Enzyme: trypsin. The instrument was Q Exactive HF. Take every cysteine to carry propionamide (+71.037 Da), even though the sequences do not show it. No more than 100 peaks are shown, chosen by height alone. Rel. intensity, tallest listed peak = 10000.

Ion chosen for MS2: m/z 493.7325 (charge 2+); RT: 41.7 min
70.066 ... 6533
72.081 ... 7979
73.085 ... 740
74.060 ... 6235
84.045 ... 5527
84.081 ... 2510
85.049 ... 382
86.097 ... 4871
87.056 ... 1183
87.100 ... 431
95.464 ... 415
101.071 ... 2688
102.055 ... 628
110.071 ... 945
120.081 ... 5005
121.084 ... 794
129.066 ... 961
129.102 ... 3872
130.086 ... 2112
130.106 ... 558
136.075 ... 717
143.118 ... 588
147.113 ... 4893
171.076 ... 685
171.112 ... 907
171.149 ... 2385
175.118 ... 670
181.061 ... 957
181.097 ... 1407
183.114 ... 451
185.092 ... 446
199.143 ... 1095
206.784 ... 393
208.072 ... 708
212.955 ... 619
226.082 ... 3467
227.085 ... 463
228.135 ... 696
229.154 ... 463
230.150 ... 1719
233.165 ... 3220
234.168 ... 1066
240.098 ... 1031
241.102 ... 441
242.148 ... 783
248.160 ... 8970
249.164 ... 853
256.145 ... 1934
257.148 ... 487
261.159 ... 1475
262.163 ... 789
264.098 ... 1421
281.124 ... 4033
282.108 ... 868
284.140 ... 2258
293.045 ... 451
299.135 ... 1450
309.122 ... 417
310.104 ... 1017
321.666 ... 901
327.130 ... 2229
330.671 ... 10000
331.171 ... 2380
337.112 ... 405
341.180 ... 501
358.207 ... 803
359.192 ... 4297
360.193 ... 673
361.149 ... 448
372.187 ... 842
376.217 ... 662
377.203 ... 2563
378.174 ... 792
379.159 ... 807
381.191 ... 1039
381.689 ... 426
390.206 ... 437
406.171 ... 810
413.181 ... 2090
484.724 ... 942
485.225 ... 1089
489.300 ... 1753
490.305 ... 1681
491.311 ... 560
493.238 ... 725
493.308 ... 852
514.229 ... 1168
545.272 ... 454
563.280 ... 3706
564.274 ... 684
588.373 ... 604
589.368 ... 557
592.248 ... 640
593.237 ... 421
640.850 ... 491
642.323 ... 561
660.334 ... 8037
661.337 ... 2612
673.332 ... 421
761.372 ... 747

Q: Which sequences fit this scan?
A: (pyro)-QNTPWETK
Est. probability: 99%
Not ruled out: -

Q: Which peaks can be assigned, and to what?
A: {"330.671": "y5++", "248.160": "y2", "660.334": "y5", "70.066": "imm. P", "74.060": "imm. T", "84.045": "a1", "147.113": "y1", "359.192": "y3-H2O", "129.102": "y1-H2O", "563.280": "y4", "226.082": "b2", "101.071": "imm. Q", "661.337": "y5 isotope", "377.203": "y3", "84.081": "imm. K-NH3", "331.171": "y5++ isotope", "284.140": "int PW", "327.130": "b3", "130.086": "y1-NH3", "413.181": "int PWE", "256.145": "int PW-CO", "230.150": "y2-H2O", "299.135": "a3", "87.056": "imm. N", "514.229": "int TPWE", "485.225": "prec-H2O++ isotope", "381.191": "y6++", "310.104": "b3-NH3", "484.724": "prec-H2O++", "321.666": "y5-H2O++", "249.164": "y2 isotope", "372.187": "y6-H2O++", "406.171": "b4-H2O", "208.072": "b2-H2O", "360.193": "y3-H2O isotope", "592.248": "b5-H2O", "102.055": "imm. E", "642.323": "y5-H2O", "130.106": "y1-H2O isotope", "257.148": "int PW-CO isotope", "227.085": "b2 isotope", "545.272": "y4-H2O", "381.689": "y6++ isotope", "593.237": "b5-NH3", "309.122": "b3-H2O", "85.049": "a1 isotope"}

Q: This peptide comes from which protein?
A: ATP synthase F(0) complex subunit 8 (MT-ATP8, P03929), residues 47 to 54; number of other genes with the same peptide: 1.

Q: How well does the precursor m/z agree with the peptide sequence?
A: -0.1 ppm, based on a calculated m/z of 493.7325.

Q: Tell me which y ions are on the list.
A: y1, y2, y3, y4, y5 and y6.